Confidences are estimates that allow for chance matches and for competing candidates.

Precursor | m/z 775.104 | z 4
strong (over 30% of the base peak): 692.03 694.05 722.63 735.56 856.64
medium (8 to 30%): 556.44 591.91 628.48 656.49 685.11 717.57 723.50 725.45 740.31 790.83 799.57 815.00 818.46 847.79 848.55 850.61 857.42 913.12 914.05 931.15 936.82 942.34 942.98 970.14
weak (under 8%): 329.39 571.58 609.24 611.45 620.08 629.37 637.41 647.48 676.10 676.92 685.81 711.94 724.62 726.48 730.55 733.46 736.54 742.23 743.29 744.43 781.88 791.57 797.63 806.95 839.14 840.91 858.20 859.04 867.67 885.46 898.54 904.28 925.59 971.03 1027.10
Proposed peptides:
- AGGSN(+0.98)GSNNGNNNNLNQSAEAGSIENPGKPGR | 0.50
- AGGSNGSNN(+0.98)GNNNNLNQSAEAGSIENPGKPGR | 0.30
- AGGSNGSN(+0.98)NGNNNNLNQSAEAGSIENPGKPGR | 0.05
The fragments leave the site open.
Precursor neutral mass: 3096.387 Da
Fragment annotation for the first candidate: {"y17^2": 856.64, "y15^2": 735.56, "y14^2": 692.03, "b15^2": 694.05, "y18^2": 913.12, "y16^2": 799.57, "y13^2": 656.49, "y11^2": 556.44, "y19^2": 970.14, "y12^2": 591.91, "b17^2": 815.00, "y7": 725.45, "y6": 611.45, "y20^2": 1027.10, "y3": 329.39}

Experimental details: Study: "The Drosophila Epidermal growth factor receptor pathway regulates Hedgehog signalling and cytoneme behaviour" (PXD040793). The sample was sourced from Drosophila melanogaster. Sample details: material: whole larvae; genotype: act-Gal4, Gal80ts > UAS-Ihog-RFP; treatment: RFP-Trap pull-down of Ihog-RFP; time: 18 h transgene expression; extract: RFP-Trap immunoprecipitate. The peptides result from digestion with trypsin. The instrument was LTQ Orbitrap Velos, and the fragmentation method was CID. MS2 resolution: low (0.5 m/z tolerance).